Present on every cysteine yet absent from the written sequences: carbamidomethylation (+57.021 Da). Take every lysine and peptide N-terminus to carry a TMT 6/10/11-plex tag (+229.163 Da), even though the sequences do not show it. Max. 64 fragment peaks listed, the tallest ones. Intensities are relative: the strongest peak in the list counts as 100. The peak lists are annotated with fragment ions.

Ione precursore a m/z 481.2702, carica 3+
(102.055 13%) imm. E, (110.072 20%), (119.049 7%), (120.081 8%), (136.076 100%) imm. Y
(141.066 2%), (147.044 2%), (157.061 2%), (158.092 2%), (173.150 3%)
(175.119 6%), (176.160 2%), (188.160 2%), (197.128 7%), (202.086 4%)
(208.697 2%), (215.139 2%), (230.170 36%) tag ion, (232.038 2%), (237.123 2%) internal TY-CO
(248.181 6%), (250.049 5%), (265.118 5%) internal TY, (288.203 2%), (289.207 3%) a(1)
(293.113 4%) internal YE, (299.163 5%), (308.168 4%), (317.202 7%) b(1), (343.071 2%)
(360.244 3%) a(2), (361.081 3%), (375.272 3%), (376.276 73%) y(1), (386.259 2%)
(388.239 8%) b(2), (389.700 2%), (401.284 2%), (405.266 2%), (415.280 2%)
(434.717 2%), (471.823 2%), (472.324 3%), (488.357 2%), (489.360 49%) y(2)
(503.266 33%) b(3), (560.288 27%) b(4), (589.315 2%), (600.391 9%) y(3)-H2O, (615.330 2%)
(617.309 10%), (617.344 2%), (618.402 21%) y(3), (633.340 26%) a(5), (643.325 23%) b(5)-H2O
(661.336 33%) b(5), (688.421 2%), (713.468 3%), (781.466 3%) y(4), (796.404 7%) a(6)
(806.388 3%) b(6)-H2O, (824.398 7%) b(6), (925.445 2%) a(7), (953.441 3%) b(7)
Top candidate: SADGTYELK
P(correct): 0.99
Also possible: none close
Modifications: only the fixed ones
Chemical formula: C58[13C]8H106N12[15N]2O21
Monoisotopic mass: 1440.7866 Da
Precursor mass error: +1.5 ppm
Share of listed intensity explained: 78%
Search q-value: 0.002
Source protein: Titin (Ttn, A2ASS6)
Position in protein: 34558-34566
Observed mass: 1440.789 Da

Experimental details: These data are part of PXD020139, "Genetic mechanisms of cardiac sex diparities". Sample source (organism): Mus musculus. Recorded for this sample: material: heart; mixed conditions: sexes and strains or genotypes in one TMT set; fraction: 3. Digest: trypsin. How were the spectra acquired? On Q Exactive HF, using HCD.